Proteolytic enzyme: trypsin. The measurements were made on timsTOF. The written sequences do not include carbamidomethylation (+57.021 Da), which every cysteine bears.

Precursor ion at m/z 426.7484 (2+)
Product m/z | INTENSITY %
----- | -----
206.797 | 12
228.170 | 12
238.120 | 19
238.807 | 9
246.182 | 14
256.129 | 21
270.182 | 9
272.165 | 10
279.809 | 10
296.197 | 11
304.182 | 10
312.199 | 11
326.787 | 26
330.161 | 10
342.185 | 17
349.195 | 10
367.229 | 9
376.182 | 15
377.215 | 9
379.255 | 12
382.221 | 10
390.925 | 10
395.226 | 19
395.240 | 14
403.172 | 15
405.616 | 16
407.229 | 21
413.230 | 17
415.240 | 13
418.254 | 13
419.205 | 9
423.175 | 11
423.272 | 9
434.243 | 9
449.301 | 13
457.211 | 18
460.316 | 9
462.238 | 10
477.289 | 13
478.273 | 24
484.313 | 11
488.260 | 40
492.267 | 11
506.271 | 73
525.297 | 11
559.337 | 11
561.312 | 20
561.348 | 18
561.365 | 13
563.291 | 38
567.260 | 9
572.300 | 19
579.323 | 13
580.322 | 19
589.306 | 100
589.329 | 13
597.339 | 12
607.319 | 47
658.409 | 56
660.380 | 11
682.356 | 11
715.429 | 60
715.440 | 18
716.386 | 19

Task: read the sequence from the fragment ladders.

Given a precursor m/z of 426.7484 and a charge of 2+, the neutral mass equals 851.482 Da.

y series (read from the C-terminus; start 19.018, water plus a proton):
y2 246.182: +227.164 = a gap that fits K + V (order open)
y4 460.316: +214.134 = a gap that fits L/I + T (order open)
y5 561.365: +101.049 = T
y6 658.409: +97.044 = P
y7 715.440: +57.031 = G
Spacing between the final y ion and MH+: 137.05 = H

For the b series, read from the N-terminus and start from a proton (1.007):
b(n) 506.271: +505.264 = an unresolved gap
b(n) 607.319: +101.048 = T
Last b ion to MH+ minus water: 227.16 = a gap that fits K + V (order open)

Between the cleavages of b 506.271 and y 460.316, by the precursor mass: 113.09 = L/I

Together the steps give HGPTLT{227.164}, with each open stretch written as its mass. L is written for L/I.

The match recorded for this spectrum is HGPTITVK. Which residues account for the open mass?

VK weighs 227.163, for the gap of 227.164.
Its calculated mass is 851.487 Da, and the precursor gives 851.482.

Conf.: very high, 99%
Ion assignments: y2-H2O 228.170, int. GPT-H2O 238.120, y2 246.182, int. GPT 256.129, y4 460.316, b5-H2O 488.260, b5 506.271, y5 561.365, a6 579.323, b6-H2O 589.306, b6 607.319, y6 658.409, y7 715.440